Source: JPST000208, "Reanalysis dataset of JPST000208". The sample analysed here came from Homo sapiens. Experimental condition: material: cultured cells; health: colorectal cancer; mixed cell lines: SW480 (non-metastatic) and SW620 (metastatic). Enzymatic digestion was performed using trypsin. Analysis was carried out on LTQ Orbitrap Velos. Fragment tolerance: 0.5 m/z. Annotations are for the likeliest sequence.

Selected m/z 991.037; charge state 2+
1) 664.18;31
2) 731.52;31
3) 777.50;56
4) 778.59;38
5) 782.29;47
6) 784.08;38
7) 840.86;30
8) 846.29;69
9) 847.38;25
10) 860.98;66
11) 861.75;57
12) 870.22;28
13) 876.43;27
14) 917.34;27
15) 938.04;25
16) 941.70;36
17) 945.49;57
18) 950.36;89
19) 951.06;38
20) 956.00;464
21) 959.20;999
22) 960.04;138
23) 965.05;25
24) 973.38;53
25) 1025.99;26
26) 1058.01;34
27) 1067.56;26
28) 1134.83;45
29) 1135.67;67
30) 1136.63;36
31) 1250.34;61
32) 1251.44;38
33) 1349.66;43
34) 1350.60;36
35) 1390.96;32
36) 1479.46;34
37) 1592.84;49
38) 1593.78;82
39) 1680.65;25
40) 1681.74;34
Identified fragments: y6 664.18 | y7 777.50 | y8 876.43 | y10 1135.67 | y12 1349.66 | y14 1592.84 | b7 846.29 | b14 1680.65 | b8-H2O 959.20 | b7+i 847.38 | b8-H2O+i 960.04 | y10+i 1136.63 | y12+i 1350.60
Call: M[+15.9949]IKNEVDMQVLHLLGPK
Confidence in the match: 99%
Also possible: n/a
Elemental formula: C87H149N23O25S2 | Calculated monoisotopic mass: 1980.0536 Da | Explained intensity: 51% | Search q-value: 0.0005 | Source protein: Glutamine--tRNA ligase (QARS1, P47897) | Position in protein: 164-180 | Organism: Homo sapiens | Neutral mass: 1980.059 Da | Residues the ladder does not order: M1-K3, N4-E5, V6-D7, M8-Q9, H12-L14, G15-K17